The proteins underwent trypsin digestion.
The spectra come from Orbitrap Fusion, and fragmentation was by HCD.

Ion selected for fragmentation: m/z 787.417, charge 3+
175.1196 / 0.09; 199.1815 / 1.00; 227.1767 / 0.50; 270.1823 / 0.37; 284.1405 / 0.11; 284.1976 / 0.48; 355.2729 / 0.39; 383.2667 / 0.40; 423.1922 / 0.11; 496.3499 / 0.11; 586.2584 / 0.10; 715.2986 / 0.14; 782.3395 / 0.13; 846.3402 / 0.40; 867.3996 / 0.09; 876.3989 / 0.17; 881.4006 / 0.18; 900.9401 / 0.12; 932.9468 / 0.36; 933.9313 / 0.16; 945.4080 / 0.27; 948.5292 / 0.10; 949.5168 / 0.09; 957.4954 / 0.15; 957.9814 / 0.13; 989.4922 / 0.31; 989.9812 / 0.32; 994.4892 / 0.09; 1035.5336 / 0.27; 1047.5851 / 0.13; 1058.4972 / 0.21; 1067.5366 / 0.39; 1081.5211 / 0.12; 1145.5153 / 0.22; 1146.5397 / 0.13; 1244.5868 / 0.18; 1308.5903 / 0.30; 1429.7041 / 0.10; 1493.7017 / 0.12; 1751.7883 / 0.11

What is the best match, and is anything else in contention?
LLGVIIEEGKYSLVMEYM(ox)EK
Assignment confidence: 99%

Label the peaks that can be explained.
199.1815: a2; 227.1767: b2; 270.1823: internal-LGV; 284.1976: b3; 355.2729: a4; 383.2667: b4; 423.1922: y3; 496.3499: b5; 586.2584: y4; 715.2986: y5; 782.3395: y6-CH4SO; 846.3402: y6; 867.3996: y14-H2O^2; 876.3989: y14^2; 900.9401: y15-CH4SO^2; 932.9468: y15^2; 945.4080: y7; 989.4922: y16^2; 994.4892: y8-CH4SO; 1035.5336: y18-CH4SO^2; 1058.4972: y8; 1067.5366: y18^2; 1081.5211: y9-CH4SO; 1145.5153: y9; 1244.5868: y10-CH4SO; 1308.5903: y10; 1429.7041: y12-CH4SO; 1493.7017: y12; 1751.7883: y14

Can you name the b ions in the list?
b2, b3, b4 and b5.

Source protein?
Receptor-interacting serine/threonine-protein kinase 1 (RIPK1, Q13546), residues 78 to 97.